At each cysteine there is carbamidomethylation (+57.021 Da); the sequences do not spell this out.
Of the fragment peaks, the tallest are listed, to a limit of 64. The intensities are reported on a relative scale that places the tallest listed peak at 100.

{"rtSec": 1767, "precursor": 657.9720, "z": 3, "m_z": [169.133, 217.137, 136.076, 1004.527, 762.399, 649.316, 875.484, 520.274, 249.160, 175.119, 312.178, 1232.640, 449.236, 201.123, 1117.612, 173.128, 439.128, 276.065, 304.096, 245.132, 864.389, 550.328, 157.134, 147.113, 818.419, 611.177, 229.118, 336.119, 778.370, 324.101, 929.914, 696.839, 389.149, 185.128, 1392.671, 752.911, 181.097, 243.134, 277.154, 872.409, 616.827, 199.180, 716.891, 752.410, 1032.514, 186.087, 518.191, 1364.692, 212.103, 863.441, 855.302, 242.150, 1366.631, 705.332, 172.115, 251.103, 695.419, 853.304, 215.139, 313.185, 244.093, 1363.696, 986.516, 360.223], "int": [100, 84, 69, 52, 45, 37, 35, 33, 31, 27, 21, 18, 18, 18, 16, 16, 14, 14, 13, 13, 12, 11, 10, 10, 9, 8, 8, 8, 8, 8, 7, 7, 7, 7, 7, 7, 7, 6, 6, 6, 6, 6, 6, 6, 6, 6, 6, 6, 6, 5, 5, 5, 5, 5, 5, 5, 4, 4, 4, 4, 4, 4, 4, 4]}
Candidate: IMGDYCDIEIIEAHHR (near certain)
Formula: C84H130N24O27S2
Precursor mass error: -1.9 ppm
Matched intensity: 66%
Bond coverage: 14 of 15
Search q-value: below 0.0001
Organism: Aliivibrio salmonicida
Measured neutral mass: 1970.894 Da
Residues whose order the peaks leave open: G3-D4
Assigned peaks: 175.119 y1, 312.178 y2, 449.236 y3, 520.274 y4, 649.316 y5, 762.399 y6, 875.484 y7, 1004.527 y8, 1117.612 y9, 1232.640 y10, 616.827 y10^2, 1392.671 y11, 696.839 y11^2, 778.370 y12^2, 864.389 y14^2, 929.914 y15^2, 245.132 b2, 855.302 b7, 986.516 y8-18, 217.137 a2, 201.123 DI-28 internal, 215.139 IE-28 internal, 229.118 DI internal, 243.134 IE internal, 276.065 CD internal, 304.096 MGD internal, 324.101 YC internal, 336.119 GDY internal, 389.149 CDI internal, 439.128 DYC internal, 518.191 CDIE internal, 136.076 immonium Y

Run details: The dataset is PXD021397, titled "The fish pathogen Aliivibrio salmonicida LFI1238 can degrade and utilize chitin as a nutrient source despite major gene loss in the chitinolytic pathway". Source species: Aliivibrio salmonicida LFI1238. Experimental condition: strain: LFI1238; medium: minimal medium with 1% beta-chitin as sole carbon source; time: mid-exponential phase. For digestion, trypsin was used. Data were collected with HCD fragmentation on Q Exactive.